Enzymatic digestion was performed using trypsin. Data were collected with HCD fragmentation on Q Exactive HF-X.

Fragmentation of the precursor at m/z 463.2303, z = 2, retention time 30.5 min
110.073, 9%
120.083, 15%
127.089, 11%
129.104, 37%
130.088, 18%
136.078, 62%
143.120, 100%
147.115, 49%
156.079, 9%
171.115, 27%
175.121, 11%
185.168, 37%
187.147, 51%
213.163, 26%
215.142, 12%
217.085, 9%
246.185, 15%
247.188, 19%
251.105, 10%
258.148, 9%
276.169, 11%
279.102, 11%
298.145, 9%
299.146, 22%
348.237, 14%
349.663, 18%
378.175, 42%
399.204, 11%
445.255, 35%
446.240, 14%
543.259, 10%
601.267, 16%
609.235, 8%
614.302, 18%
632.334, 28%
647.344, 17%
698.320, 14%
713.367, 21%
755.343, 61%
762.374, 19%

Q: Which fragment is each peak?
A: y1 +K = 147.115; y3 +HD = 399.204; y5 +SD = 601.267; y6 +P = 698.320; y6(2+) = 349.663; y7 +G = 755.343; y7(2+) = 378.175; b2 +GI = 171.115; y1-H2O = 129.104; y1-NH3 = 130.088; a2 = 143.120; imm. H = 110.073

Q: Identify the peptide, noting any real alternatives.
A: GIGPSDHDK
Probability correct: 0.99

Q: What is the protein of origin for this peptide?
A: ABC transporter ATP-binding protein (ykpA, A0A1D2KY73, Brochothrix thermosphacta), residues 144 to 152.